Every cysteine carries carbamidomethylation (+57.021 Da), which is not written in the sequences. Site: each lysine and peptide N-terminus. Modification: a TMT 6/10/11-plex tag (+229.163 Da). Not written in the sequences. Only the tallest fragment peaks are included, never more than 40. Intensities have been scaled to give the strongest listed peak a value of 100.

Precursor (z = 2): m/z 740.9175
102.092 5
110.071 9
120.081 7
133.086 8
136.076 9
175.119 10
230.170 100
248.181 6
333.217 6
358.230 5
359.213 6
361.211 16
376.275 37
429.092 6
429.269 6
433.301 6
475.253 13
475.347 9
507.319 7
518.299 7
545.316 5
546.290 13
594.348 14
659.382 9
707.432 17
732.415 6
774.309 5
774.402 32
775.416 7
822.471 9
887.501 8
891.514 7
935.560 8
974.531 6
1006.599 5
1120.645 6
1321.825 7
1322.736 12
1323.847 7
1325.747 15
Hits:
  MNALDLSMK (confidence 99%)
Modifications: only the fixed ones
Chemical formula: C58[13C]8H115N13[15N]2O18S2
Calculated mass: 1479.8195 Da
Share of listed intensity explained: 67%
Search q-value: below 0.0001
Species: Rattus norvegicus
Neutral mass: 1479.820 Da
Stretches of unproven order: none
Ions assigned:
102.092 5 unassigned
110.071 9 unassigned
120.081 7 unassigned
133.086 8 unassigned
136.076 9 unassigned
175.119 10 unassigned
230.170 100 cleaved tag
248.181 6 unassigned
333.217 6 a1
358.230 5 unassigned
359.213 6 unassigned
361.211 16 b1
376.275 37 y1
429.092 6 unassigned
429.269 6 unassigned
433.301 6 unassigned
475.253 13 b2
475.347 9 unassigned
507.319 7 y2
518.299 7 a3
545.316 5 unassigned
546.290 13 b3
594.348 14 y3
659.382 9 b4
707.432 17 y4
732.415 6 parent-NH3++
774.309 5 unassigned
774.402 32 b5
775.416 7 unassigned
822.471 9 y5
887.501 8 b6
891.514 7 unassigned
935.560 8 y6
974.531 6 b7
1006.599 5 y7
1120.645 6 y8
1321.825 7 unassigned
1322.736 12 unassigned
1323.847 7 unassigned
1325.747 15 unassigned

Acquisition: The sample was taken from Rattus norvegicus. The study asks how glucose stimulation changes protein phosphorylation and kinase activity over time in insulin-secreting rat beta-cells. INS-1E cells were exposed to high glucose (16.7 mM) or kept at low glucose (2.5 mM) for 5, 30 and 60 min. Samples were TMT10plex-multiplexed, so each run holds several conditions, and both phospho-enriched and non-enriched fractions were analysed. Conditions of this sample: strain: INS-1E; material: cell lysate; medium: Krebs-Ringer bicarbonate HEPES buffer; multiplexed conditions: high glucose 16.7 mM and low glucose 2.5 mM at 5, 30 and 60 min. The digestion used trypsin. Measurements were performed with LTQ Orbitrap Elite as the instrument.